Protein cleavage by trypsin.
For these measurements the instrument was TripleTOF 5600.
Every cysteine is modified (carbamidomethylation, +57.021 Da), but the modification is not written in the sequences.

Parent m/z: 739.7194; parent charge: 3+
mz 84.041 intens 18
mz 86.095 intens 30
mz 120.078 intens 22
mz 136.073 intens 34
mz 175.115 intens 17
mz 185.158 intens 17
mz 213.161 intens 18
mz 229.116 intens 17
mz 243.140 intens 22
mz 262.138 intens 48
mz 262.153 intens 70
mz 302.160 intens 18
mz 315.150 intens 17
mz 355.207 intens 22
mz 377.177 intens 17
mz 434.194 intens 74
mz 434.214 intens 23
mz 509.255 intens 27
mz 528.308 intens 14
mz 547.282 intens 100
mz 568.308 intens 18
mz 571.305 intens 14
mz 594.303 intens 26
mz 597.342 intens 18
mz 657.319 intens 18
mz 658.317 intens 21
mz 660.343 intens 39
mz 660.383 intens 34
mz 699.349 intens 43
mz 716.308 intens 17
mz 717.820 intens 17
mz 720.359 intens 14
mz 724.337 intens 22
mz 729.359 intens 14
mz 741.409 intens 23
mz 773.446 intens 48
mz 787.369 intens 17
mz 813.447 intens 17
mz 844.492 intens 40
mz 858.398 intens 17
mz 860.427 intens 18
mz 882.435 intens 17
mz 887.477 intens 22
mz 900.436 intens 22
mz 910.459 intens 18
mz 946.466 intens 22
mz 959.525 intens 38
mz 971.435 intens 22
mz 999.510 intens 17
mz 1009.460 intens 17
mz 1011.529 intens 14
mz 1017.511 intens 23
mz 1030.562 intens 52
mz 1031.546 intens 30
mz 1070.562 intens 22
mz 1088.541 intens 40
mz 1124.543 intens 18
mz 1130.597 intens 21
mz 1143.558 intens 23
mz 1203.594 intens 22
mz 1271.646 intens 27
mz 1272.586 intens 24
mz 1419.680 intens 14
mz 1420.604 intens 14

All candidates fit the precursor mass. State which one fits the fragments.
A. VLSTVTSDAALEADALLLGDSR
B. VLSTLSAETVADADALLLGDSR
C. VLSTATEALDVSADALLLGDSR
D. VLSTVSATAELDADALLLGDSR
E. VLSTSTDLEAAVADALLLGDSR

Answer: E
In terms of matched b and y ions, the counts are 9 for A, 9 for B, 9 for C, 9 for D and 12 for E.

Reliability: 99%
Assignments: 547.282 y5; 434.194 y4; 262.153 y2; 1030.562 y10; 773.446 y7; 1088.541 b11; 844.492 y8; 959.525 y9; 86.095 immonium L/I; 1017.511 b10; 946.466 b9; 213.161 b2; 377.177 y3; 999.510 b10-H2O; 571.305 b6-H2O